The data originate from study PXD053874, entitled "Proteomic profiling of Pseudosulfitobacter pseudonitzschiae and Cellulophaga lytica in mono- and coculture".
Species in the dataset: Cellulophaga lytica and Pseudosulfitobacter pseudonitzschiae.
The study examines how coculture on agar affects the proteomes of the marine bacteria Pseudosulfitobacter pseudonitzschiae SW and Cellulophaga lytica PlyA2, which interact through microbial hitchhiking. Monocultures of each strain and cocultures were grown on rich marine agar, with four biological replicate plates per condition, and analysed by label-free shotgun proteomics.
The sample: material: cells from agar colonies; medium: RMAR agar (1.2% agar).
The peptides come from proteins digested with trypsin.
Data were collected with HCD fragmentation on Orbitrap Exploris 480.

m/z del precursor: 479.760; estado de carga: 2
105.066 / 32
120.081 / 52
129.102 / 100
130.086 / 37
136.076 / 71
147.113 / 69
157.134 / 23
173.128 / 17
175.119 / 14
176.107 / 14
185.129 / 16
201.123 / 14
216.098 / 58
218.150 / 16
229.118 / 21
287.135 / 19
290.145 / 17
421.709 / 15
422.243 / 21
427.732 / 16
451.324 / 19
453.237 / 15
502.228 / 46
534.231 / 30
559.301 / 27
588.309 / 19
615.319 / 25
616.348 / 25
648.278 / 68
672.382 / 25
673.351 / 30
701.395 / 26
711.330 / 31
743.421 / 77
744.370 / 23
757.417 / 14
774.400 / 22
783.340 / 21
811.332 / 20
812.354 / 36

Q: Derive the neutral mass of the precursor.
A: 957.505 Da, where the mass equals 2 times (m/z − 1.00728).

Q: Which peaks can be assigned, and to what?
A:
imm. F	120.081
y1-H2O	129.102
y1-NH3	130.086
y1	147.113
b2	216.098
b3	287.135
y4	422.243
y8-NH3++	427.732
y5	559.301
y6	672.382
y7	743.421

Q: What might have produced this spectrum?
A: SQALHAGFK (confident, 99%)

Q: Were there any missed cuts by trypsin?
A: No missed sites.

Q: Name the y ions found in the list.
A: y1, y4, y5, y6 and y7.

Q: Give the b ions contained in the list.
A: b2 and b3.

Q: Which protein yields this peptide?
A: Glycosyl transferase family 2 (Celly_2562, F0RIN5, Cellulophaga lytica), residues 73 to 81.